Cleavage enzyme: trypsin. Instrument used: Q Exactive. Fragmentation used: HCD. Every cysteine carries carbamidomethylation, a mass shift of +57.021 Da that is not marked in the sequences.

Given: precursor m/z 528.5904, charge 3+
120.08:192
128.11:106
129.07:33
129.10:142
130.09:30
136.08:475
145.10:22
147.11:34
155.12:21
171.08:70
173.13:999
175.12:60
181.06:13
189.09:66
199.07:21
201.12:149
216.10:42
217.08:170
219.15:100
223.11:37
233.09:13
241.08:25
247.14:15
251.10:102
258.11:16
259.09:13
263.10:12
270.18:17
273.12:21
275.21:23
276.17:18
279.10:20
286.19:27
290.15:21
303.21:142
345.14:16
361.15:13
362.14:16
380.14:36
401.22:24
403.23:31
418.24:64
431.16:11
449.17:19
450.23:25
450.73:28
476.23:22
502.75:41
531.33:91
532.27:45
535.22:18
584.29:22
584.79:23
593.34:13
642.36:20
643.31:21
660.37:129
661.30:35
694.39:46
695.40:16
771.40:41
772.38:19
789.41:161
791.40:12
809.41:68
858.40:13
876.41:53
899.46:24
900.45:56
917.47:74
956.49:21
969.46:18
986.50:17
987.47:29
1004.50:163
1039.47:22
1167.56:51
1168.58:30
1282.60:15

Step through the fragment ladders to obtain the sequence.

From precursor m/z 528.5904 and charge 3+, the neutral mass comes to 1582.749 Da.

y ions read from the C-terminal end; the starting point is water plus a proton (19.018):
y1 147.11: +128.09 = K
y2 303.21: +156.10 = R
y3 418.24: +115.03 = D
y4 531.33: +113.09 = L/I
y5 660.37: +129.04 = E
y6 789.41: +129.04 = E
y7 917.47: +128.06 = Q
y8 1004.50: +87.03 = S
y9 1167.56: +163.06 = Y
y10 1282.60: +115.04 = D
Gap between the last y ion and the whole peptide (MH+): 301.16 = an unassigned stretch

The steps fix {301.16}DYSQEELDRK, where a mass stands for residues that they leave open. Each L may be isoleucine.

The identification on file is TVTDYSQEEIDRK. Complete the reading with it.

TVT weighs 301.164, for the gap of 301.16.
Peptide mass: 1582.747 Da (calculated).

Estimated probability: 99%
Annotation: 129.10: y1-H2O+; 130.09: y1-NH3+; 136.08: immonium Y; 147.11: y1+; 173.13: a2+; 189.09: internal TD-CO; 199.07: internal TD-H2O; 201.12: b2+; 216.10: internal SQ; 217.08: internal TD; 223.11: internal YS-CO; 233.09: internal YS-H2O; 241.08: internal EE-H2O; 251.10: internal YS; 258.11: internal QE; 259.09: internal EE; 279.10: internal DY; 286.19: y2-NH3+; 303.21: y2+; 345.14: internal SQE; 362.14: internal TDY-H2O; 380.14: internal TDY; 401.22: y3-NH3+; 418.24: y3+; 450.23: y7-H2O++; 450.73: y7-NH3++; 502.75: y8++; 531.33: y4+; 584.29: y9++; 584.79: y9++ 13C; 642.36: y5-H2O+; 660.37: y5+; 771.40: y6-H2O+; 772.38: y6-NH3+; 789.41: y6+; 899.46: y7-H2O+; 900.45: y7-NH3+; 917.47: y7+; 986.50: y8-H2O+; 987.47: y8-NH3+; 1004.50: y8+; 1167.56: y9+; 1282.60: y10+